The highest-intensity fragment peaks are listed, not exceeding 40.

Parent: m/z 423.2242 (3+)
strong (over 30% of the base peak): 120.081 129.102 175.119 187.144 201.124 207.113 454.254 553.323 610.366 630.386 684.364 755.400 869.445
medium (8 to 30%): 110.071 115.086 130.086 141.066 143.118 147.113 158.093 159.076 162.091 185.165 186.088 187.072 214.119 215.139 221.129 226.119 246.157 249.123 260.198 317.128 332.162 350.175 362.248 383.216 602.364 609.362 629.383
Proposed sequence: ADLVNAMVAHAR, very high
PTMs: none
Calculated mass: 1266.6503 Da
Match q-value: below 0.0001
Protein: CysO-cysteine peptidase (mec, P9WHS1)
Location: 15-26
Taxon: Mycobacterium tuberculosis
Order not shown by the fragments: A1-D2, L3-V4
Peak annotations: 110.071 imm H | 158.093 y1-17 | 159.076 a2 | 175.119 y1 | 187.072 b2 | 246.157 y2 | 317.128 int NAM | 383.216 y3 | 454.254 y4 | 553.323 y5 | 684.364 y6 | 755.400 y7 | 869.445 y8

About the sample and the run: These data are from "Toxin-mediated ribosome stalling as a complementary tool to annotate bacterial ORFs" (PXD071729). Derived from Mycobacterium tuberculosis H37Rv. The peptides come from proteins digested with trypsin. The instrument in this experiment was Orbitrap Eclipse.